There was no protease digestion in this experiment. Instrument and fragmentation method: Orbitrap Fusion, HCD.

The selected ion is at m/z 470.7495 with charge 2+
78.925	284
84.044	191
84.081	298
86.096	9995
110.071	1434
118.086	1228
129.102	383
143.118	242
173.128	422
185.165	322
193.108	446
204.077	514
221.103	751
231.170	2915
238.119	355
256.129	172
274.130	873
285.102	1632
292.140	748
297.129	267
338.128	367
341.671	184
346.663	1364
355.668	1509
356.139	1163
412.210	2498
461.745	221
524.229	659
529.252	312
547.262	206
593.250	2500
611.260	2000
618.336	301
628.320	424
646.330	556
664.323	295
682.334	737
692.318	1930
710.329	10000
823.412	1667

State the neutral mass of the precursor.
It comes to 939.484 Da, via (m/z − 1.00728) × 2.

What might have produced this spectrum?
HM[Oxidation]APASVLV
ID confidence: very strong, 99%

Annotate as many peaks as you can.
710.33 b7+; 86.10 imm(L/I); 231.17 y2+; 593.25 b6-H2O+; 412.21 b8++; 611.26 b6+; 692.32 b7-H2O+; 823.41 b8+; 285.10 b2+; 355.67 b7++; 110.07 imm(H); 346.66 b7-H2O++; 118.09 y1+; 356.14 b3+; 221.10 b2-CH4SO+; 292.14 b3-CH4SO+; 682.33 a7+; 524.23 b5+; 646.33 b7-CH4SO+; 338.13 b3-H2O+; 238.12 int(PAS-H2O); 297.13 b6-H2O++; 461.75 parent-H2O++; 547.26 b6-CH4SO+; 256.13 int(PAS)

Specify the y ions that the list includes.
y1 and y2.

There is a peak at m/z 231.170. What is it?
The annotation at m/z 231.170 is y2+, which stands for the last 2 residues (LV), charge 1+.

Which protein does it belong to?
Zinc phosphodiesterase ELAC protein 2 (ELAC2, Q9BQ52), residues 342 to 350.